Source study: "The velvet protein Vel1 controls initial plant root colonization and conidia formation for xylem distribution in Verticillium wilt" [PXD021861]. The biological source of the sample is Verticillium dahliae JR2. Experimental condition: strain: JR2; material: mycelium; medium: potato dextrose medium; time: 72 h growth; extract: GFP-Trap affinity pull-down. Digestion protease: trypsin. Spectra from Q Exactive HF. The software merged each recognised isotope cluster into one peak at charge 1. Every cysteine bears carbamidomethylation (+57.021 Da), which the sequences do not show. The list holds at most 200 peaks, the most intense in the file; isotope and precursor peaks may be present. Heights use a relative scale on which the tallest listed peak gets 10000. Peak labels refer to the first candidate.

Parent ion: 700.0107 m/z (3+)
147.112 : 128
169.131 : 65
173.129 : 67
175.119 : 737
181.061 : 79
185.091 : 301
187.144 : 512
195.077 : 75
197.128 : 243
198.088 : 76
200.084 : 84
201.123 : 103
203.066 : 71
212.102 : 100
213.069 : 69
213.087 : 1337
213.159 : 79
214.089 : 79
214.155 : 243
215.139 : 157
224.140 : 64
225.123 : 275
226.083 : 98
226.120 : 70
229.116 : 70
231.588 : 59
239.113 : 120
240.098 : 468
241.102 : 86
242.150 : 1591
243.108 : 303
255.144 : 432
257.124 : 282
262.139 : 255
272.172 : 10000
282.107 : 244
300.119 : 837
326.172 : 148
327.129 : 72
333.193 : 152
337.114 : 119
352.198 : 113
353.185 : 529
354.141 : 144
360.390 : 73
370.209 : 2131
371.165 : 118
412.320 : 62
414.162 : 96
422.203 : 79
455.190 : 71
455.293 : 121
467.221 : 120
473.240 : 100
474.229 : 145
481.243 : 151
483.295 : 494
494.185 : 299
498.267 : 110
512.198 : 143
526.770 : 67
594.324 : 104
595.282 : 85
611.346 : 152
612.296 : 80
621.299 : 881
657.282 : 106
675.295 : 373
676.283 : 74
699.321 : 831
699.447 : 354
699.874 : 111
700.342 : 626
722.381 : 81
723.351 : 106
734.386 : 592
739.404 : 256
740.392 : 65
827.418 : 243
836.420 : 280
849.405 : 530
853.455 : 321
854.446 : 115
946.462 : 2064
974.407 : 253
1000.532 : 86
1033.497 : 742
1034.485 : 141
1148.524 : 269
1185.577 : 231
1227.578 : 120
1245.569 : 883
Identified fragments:
y1	175.12
y2	272.17
y4	474.23
y5	621.30
y6	734.39
y7	849.41
y8	946.46
y9	1033.50
y10	1148.52
y11	1245.57
b2	242.15
b3	370.21
b4	483.30
b5	611.35
b6	739.40
b7	853.46
y2-17	255.14
y11-18	1227.58
b2-18	224.14
b2-17	225.12
b3-18	352.20
b3-17	353.19
b5-17	594.32
b6-17	722.38
b7-17	836.42
a2	214.16
internal SP	185.09
internal DL-28	201.12
internal DS	203.07
internal NP	212.10
internal PD	213.09
internal DL	229.12
internal QN	243.11
internal QQ	257.12
internal PDS-18	282.11
internal PDS	300.12
internal PDL	326.17
internal NPD	327.13
internal QQN	371.17
internal NPDS	414.16
internal QNPD	455.19
internal PDLF	473.24
internal QQIQ	498.27
internal PDSPD	512.20
internal PDLFSD	675.30
internal PD isotope	214.09
Top candidate: LQQIQQNPDSPDLFSDPR
ID confidence: 99%
Mods: none
Chemical formula: C90H140N26O32
Intensity explained: 79%
Backbone bonds with an ion: 15 of 17
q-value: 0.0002
Protein: STI1 domain-containing protein (BJF96_g9530, A0A2J8DBF0)
Protein positions: 166-183
Taxon: Verticillium dahliae
Order not shown by the fragments: L1-Q2, S15-D16